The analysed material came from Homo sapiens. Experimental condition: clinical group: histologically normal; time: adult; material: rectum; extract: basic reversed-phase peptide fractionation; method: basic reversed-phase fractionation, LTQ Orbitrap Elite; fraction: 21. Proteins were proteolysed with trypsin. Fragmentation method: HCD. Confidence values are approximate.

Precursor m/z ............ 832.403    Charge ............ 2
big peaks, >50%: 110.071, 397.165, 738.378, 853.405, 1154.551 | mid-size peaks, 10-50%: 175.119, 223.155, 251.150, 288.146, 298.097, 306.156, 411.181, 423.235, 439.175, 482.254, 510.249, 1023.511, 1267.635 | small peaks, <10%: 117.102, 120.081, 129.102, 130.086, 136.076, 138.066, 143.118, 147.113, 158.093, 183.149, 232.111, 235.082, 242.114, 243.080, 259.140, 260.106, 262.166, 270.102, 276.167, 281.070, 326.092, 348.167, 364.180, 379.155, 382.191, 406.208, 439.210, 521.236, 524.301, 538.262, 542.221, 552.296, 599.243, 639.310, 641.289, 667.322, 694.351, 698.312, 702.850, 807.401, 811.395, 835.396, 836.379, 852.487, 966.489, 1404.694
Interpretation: VC(+57.02)HLMGIN(+0.98)VTDFTR
Confidence: 0.99
Close rivals: none close
Modified residues: carbamidomethylation on C2 and deamidation on N8; Calculated monoisotopic mass: 1662.7858 Da; Explained intensity: 83%; Protein match: Myosin-11 (MYH11, P35749); Location: 381-394; Measured neutral mass: 1662.791 Da; Order not shown by the fragments: V1-C2
Annotated peaks:
y1	175.119
y2	276.167
y3	423.235
y4	538.262
y5	639.310
y6	738.378
y7	853.405
y8	966.489
y9	1023.511
y10	1154.551
y11	1267.635
y12	1404.694
y12^2+	702.850
b2	260.106
b3	397.165
b4	510.249
b5	641.289
b6	698.312
b7	811.395
y1-NH3	158.093
y2-NH3	259.140
y4-NH3	521.236
y7-H2O	835.396
y7-NH3	836.379
b3-H2O	379.155
a2	232.111
a4	482.254
internal HL-CO	223.155
internal HL	251.150
internal C(+57.02)H-CO	270.102
internal C(+57.02)H	298.097
internal HLM	382.191
internal C(+57.02)HL	411.181
internal HLMG	439.210
internal C(+57.02)HLM	542.221
Imm-H	110.071
Imm-F	120.081